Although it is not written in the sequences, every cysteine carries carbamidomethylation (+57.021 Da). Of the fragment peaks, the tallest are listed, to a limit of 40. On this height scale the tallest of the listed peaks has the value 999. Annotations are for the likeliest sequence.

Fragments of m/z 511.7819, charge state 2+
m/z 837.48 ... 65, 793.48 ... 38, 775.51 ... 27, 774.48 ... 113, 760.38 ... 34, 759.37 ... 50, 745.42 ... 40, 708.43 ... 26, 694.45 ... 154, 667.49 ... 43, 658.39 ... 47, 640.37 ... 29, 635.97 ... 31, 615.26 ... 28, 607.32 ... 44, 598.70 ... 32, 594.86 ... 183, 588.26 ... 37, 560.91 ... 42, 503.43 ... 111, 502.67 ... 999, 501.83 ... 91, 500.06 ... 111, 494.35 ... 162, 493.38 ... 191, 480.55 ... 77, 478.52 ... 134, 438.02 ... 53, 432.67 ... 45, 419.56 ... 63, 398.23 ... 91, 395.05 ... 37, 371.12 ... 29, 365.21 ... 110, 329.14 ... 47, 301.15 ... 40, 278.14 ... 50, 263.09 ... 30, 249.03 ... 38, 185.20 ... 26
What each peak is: 278.14 y2; 301.15 a4; 329.14 b4; 365.21 y3; 398.23 b5-18; 502.67 p-18(2+); 607.32 y5; 640.37 b7-18; 658.39 b7; 694.45 y6; 745.42 b8; 793.48 y7
Top hit: ASAVSELSPR[Label:13C(6)]
Match confidence: almost certain
Other contenders: n/a
Modifications: a heavy SILAC label on R10; Error: -0.7 ppm; Matched intensity: 47%; Backbone bonds with an ion: 5 of 9; Protein match: Thyroid hormone receptor-associated protein 3 (THRAP3, Q9Y2W1); Position in protein: 236-245; Species: Homo sapiens; Observed mass: 1021.549 Da; Residues the ladder does not order: A1-A3, E6-L7, P9-R10

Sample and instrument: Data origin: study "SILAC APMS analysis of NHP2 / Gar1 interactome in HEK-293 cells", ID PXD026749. The biological source of the sample is Homo sapiens. Recorded for this sample: strain: HEK293 Flp-In T-REx; material: GFP-Trap immunoprecipitate from whole-cell extract; treatment: doxycycline induction of GFP-tagged bait; time: 3 h induction; extract: SDS-PAGE gel slices, in-gel trypsin digest; mixed silac conditions: parental control cells (light), GFP-NHP2 (medium), GFP-GAR1 (heavy). Proteins were digested with trypsin. Acquisition was done on LTQ Orbitrap Elite. Expect fragment mass errors of up to 0.5 m/z.